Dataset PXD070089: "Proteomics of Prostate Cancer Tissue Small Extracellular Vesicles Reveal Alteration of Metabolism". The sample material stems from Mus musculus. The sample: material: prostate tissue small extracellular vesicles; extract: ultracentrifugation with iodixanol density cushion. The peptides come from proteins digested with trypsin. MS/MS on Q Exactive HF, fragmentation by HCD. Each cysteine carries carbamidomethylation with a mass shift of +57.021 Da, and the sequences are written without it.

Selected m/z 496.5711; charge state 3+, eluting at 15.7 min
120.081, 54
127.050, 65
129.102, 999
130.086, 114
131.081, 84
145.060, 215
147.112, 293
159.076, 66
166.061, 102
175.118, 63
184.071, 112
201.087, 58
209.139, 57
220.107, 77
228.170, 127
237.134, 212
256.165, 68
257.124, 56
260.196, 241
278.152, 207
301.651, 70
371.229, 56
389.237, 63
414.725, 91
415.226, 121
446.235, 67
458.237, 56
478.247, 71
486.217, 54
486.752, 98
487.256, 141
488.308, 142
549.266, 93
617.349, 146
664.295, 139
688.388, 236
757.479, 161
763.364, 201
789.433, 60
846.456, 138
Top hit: STETIASHEDIER, uncertain, 40%; or none of these, uncertain, 60%
Precursor neutral mass: 1486.691 Da
Assignments:
175.12: y1+